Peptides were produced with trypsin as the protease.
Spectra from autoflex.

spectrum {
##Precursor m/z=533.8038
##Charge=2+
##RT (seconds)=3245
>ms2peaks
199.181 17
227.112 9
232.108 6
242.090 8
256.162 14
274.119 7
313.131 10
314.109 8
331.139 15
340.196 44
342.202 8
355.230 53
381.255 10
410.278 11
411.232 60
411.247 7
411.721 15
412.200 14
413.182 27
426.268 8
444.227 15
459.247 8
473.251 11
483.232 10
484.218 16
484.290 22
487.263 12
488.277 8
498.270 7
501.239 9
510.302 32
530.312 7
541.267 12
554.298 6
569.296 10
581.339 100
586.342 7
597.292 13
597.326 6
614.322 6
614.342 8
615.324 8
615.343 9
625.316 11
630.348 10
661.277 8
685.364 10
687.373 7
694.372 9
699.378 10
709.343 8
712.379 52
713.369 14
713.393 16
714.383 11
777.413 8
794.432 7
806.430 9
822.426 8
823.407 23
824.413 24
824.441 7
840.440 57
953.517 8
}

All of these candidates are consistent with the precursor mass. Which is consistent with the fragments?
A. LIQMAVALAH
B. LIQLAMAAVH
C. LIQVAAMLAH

A, LIQMAVALAH. A count of matched b and y ions gives 9 for A, 4 for B and 6 for C.

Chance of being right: 99%
Annotated peaks: a2 (199.18), y2 (227.11), ALA internal (256.16), y3 (340.20), b3 (355.23), y4 (411.23), IQMA internal (444.23), y5 (510.30), y6 (581.34), y7 (712.38), y8-NH3 (823.41), y8-NH3 M+1 (824.41), y8 (840.44), y9 (953.52)